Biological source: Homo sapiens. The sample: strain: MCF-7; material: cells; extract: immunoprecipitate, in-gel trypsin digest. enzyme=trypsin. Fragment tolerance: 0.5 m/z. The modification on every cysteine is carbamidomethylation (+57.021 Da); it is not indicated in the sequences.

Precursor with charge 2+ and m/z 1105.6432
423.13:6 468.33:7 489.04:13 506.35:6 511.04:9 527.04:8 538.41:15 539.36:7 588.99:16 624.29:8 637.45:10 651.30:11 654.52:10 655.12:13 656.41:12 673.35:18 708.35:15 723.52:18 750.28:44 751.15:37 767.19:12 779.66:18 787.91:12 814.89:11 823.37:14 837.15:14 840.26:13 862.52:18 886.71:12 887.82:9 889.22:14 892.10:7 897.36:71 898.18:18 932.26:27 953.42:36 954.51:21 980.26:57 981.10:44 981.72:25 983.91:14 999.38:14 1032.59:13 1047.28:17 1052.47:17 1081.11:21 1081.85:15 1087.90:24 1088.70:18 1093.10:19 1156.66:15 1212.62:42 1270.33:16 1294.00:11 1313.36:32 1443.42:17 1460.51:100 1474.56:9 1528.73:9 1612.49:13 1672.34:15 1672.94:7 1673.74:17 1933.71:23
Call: (+26.02)-LNGQVLVFTLPLTDQVSVIK
ID confidence: 40%
Measured neutral mass: 2209.272 Da
Matched peaks: 527.04 is y(5)-H2O, 651.30 is b(6), 673.35 is y(6), 750.28 is b(7), 837.15 is y(15)++, 886.71 is y(16)++, 889.22 is y(8), 897.36 is b(8), 898.18 is b(8) M+1, 980.26 is b(9)-H2O, 981.10 is b(9)-H2O M+1, 1212.62 is y(11), 1313.36 is y(12), 1460.51 is y(13), 1672.94 is y(15)